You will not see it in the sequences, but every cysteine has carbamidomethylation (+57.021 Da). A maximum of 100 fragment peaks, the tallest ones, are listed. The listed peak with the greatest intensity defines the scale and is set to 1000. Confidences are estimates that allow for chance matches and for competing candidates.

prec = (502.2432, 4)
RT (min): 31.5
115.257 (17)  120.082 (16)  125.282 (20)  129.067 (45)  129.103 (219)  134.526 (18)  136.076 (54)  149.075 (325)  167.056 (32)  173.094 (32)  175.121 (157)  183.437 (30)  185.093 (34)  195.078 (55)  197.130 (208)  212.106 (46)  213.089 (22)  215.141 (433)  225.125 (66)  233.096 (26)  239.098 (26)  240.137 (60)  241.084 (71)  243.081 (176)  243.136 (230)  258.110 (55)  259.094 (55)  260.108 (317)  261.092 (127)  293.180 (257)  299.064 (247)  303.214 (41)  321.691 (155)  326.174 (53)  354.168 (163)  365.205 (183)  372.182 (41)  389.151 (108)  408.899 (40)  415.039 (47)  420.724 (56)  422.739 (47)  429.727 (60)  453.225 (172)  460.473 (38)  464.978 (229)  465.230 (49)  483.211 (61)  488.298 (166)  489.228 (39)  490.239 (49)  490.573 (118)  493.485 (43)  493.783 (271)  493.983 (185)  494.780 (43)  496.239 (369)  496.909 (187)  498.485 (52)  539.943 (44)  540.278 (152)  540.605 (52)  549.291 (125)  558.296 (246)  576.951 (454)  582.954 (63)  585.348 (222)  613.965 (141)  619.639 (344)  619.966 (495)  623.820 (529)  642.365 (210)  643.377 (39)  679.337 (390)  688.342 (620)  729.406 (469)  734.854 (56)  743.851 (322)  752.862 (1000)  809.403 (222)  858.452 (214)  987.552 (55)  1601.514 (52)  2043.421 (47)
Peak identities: 175.12: y1 +R, 303.21: y2 +K, 488.30: y4 +GQ, 585.35: y5 +P, 293.18: y5^2, 642.37: y6 +G, 321.69: y6^2, 729.41: y7 +S, 365.21: y7^2, 858.45: y8 +E, 429.73: y8^2, 493.78: y9^2 +K, 558.30: y10^2 +E, 623.82: y11^2 +M, 688.34: y12^2 +E, 752.86: y13^2 +E, 809.40: y14^2 +I, 539.94: y14^3, 582.95: y15^3 +E, 260.11: b2 +MQ, 389.15: b3 +E, 420.72: y8-18^2, 549.29: y10-18^2, 679.34: y12-18^2, 743.85: y13-18^2, 243.08: b2-17, 212.11: internal GPG, 215.14: internal EI-28, 225.13: internal EI-18, 233.10: internal EM-28, 241.08: internal EE-18, 243.14: internal EI, 258.11: internal QE, 259.09: internal EE, 261.09: internal EM, 354.17: internal EIE-18, 372.18: internal EIE
Peptide call: MQEIEEMEKESGPGQKR
Confidence in the match: very strong, 99%
Elemental formula: C81H136N24O31S2
Matched intensity: 61%
Protein: SRSF protein kinase 1 (SRPK1, Q96SB4)
Position in protein: 286-302
Taxon: Homo sapiens
Order not shown by the fragments: M1-Q2, G14-Q15

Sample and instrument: Sample organism: Homo sapiens. The protease used was trypsin. The spectra were recorded with HCD fragmentation.